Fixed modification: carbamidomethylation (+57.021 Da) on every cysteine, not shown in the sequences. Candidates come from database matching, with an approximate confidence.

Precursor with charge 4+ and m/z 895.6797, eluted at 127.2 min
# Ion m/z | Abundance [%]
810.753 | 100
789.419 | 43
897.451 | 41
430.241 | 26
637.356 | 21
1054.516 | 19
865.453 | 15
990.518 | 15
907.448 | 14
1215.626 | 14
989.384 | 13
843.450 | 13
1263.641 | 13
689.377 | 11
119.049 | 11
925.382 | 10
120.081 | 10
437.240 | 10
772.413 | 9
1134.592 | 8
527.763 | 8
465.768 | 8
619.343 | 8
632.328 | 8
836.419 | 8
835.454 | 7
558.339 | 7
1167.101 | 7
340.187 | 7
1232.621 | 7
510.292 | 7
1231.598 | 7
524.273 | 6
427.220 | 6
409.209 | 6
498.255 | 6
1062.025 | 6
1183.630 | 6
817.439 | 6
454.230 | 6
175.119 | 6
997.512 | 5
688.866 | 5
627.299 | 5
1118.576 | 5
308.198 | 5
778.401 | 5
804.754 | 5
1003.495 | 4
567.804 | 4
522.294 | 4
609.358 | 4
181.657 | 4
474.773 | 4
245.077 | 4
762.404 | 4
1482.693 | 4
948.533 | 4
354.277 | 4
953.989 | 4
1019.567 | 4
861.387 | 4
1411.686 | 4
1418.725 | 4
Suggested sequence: VGTPAEVAGVVSFLASEDASYISGAVIPVDGGM[Oxidation]GM[Oxidation]GH, probability 0.60
Neutral mass: 3578.690 Da
Peaks accounted for:
120.081 imm(F)
925.382 y10-CH4SO+
989.384 y10+
Looks chimeric with: SGLPPLESIPTLADEIFAM[Oxidation]MKPSAR, charge 3, m/z 896.46; its peaks: y1+ 175.119, y4+ 430.241, y5+ 558.339, y6+ 689.377, y8+ 907.448, y9+ 1054.516

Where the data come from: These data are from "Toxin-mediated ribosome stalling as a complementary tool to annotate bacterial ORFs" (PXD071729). The sample was sourced from Mycobacterium tuberculosis H37Rv. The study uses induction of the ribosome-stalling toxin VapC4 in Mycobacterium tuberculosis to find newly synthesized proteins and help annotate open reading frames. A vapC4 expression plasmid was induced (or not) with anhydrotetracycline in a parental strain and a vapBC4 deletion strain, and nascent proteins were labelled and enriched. The proteins had been digested by trypsin. Data acquired on Orbitrap Eclipse.